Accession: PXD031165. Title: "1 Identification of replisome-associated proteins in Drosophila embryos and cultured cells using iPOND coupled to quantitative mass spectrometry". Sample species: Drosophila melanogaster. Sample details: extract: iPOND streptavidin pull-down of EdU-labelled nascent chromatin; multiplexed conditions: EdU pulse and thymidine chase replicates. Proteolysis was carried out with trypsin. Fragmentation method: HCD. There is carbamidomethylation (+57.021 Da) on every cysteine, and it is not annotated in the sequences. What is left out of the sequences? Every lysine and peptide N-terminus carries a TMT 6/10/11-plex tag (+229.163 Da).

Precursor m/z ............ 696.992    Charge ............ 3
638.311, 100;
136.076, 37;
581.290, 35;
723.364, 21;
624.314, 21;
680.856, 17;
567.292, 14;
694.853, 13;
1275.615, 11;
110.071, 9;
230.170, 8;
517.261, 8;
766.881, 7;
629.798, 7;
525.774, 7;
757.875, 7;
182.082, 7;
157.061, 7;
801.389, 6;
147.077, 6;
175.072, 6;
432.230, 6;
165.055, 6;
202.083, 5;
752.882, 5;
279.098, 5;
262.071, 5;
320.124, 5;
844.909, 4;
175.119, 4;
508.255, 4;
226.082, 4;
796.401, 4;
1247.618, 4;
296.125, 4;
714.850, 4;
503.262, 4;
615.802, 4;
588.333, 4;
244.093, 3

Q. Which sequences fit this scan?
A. SDRPSSSSQNIGSSSSNY, very high

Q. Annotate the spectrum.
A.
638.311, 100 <b10^2+>;
136.076, 37 <imm. Y>;
581.290, 35 <b9^2+>;
723.364, 21 <b12^2+>;
624.314, 21 <unassigned>;
680.856, 17 <unassigned>;
567.292, 14 <unassigned>;
694.853, 13 <b11^2+>;
1275.615, 11 <b10>;
110.071, 9 <unassigned>;
230.170, 8 <intact tag>;
517.261, 8 <b8^2+>;
766.881, 7 <b13^2+>;
629.798, 7 <b10-17^2+>;
525.774, 7 <unassigned>;
757.875, 7 <b13-18^2+>;
182.082, 7 <y1>;
157.061, 7 <int SS-18>;
801.389, 6 <b14-18^2+>;
147.077, 6 <int SS-28>;
175.072, 6 <int SS>;
432.230, 6 <b2>;
165.055, 6 <unassigned>;
202.083, 5 <int SN>;
752.882, 5 <unassigned>;
279.098, 5 <y2-17>;
262.071, 5 <unassigned>;
320.124, 5 <unassigned>;
844.909, 4 <b15-18^2+>;
175.119, 4 <unassigned>;
508.255, 4 <b8-18^2+>;
226.082, 4 <unassigned>;
796.401, 4 <unassigned>;
1247.618, 4 <a10>;
296.125, 4 <y2>;
714.850, 4 <b12-17^2+>;
503.262, 4 <unassigned>;
615.802, 4 <unassigned>;
588.333, 4 <b3>;
244.093, 3 <unassigned>

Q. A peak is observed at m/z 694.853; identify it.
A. m/z 694.853 is due to b11^2+, that is, the first 11 residues (SDRPSSSSQNI), charge 2+.

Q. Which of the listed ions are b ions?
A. b2, b3, b8, b9, b10, b11, b12 and b13.